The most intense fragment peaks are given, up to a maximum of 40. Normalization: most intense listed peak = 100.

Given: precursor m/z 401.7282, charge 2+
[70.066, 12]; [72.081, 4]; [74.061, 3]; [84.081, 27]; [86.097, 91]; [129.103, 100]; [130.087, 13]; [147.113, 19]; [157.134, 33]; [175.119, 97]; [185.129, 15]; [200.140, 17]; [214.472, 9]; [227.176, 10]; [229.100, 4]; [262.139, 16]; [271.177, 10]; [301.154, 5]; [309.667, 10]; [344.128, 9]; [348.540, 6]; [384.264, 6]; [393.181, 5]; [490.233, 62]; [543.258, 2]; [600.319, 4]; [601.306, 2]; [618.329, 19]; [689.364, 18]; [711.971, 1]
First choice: LAKPMDK - secure
Molecular formula: C35H63N9O10S
Calculated monoisotopic mass: 801.4419 Da
Precursor mass error: -0.0 ppm
Share of listed intensity explained: 76%
Bonds covered: 6 of 6
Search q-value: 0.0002
Precursor neutral mass: 801.442 Da
Residues the ladder does not order: none
Fragment matches: 70.066 is imm P; 84.081 is imm K-NH3; 86.097 is imm L/I; 129.103 is y1-H2O; 130.087 is y1-NH3; 147.113 is y1; 157.134 is a2; 185.129 is b2; 200.140 is int AK; 229.100 is int PM; 262.139 is y2; 301.154 is y5-NH3^2+; 309.667 is y5^2+; 344.128 is int PMD; 393.181 is y3; 490.233 is y4; 600.319 is y5-H2O; 601.306 is y5-NH3; 618.329 is y5; 689.364 is y6

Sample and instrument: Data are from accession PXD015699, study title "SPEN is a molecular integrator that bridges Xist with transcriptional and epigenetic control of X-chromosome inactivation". Organism: Mus musculus. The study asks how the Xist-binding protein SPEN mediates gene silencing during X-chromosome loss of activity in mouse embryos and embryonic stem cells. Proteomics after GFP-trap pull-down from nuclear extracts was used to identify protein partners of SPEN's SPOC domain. Experimental condition: material: nuclear extract; extract: GFP-trap immunoprecipitate. Proteolysis was carried out with trypsin. The instrument was Q Exactive HF-X, and the fragmentation method was HCD.